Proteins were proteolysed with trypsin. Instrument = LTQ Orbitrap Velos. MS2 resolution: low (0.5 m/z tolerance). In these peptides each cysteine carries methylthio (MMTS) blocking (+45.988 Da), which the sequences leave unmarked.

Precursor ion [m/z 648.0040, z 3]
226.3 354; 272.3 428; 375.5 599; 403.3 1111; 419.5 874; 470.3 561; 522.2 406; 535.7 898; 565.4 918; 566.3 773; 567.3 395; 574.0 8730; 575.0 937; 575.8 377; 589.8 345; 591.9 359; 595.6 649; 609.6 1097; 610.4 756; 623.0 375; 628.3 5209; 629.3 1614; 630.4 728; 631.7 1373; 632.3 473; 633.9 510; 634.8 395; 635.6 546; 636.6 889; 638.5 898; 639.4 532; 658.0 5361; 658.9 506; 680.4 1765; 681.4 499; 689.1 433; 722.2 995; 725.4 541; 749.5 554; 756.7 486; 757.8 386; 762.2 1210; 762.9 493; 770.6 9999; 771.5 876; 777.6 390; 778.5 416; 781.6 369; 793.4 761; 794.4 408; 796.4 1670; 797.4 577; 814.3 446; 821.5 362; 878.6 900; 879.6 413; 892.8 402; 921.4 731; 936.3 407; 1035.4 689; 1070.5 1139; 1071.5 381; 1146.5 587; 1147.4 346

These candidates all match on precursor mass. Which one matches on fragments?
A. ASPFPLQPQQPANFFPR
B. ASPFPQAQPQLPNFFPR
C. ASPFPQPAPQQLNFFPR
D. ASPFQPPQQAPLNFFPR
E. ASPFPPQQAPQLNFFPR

Candidate C.

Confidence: very strong, 99%
Annotated peaks: {"770.6": "y13 2+", "574.0": "y9 2+", "658.0": "y11 2+", "628.3": "b6", "680.4": "y5", "796.4": "b8", "629.3": "b6 isotope", "631.7": "b12 2+", "762.2": "b14 2+ or y13-NH3 2+", "403.3": "b4", "609.6": "y10 2+", "722.2": "y12 2+", "419.5": "y3", "793.4": "y6", "921.4": "y7", "1146.5": "y9", "797.4": "b8 isotope", "725.4": "b7", "681.4": "y5 isotope", "689.1": "b13 2+", "272.3": "y2", "794.4": "y6 isotope", "892.8": "y15 2+", "1147.4": "y9 isotope"}